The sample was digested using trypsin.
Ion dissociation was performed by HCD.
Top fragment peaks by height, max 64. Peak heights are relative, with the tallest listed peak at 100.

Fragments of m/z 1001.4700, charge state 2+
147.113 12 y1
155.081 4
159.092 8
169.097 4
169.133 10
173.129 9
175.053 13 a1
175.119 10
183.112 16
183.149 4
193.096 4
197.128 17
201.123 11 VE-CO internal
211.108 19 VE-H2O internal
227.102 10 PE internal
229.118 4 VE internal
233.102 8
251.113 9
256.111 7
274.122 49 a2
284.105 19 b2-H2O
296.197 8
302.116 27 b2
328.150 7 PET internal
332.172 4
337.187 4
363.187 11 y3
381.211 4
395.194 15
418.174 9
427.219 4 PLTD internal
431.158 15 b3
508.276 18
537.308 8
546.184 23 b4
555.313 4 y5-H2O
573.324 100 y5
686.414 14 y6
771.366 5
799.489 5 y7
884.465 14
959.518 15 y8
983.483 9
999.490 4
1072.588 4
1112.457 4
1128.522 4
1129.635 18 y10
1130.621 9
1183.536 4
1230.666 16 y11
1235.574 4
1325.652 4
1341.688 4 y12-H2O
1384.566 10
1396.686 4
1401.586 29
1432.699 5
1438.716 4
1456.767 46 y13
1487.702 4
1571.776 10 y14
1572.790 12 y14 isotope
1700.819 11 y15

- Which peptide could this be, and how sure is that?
  * [Acetyl]-C[Carbamidomethyl]VEDPETGLC[Carbamidomethyl]LLPLTDK - 90%

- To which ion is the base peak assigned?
  The peak at m/z 573.324 belongs to y5, i.e. the last 5 residues (PLTDK), charge 1+.

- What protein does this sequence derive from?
  Plectin (PLEC, Q15149), residues 3008 to 3024.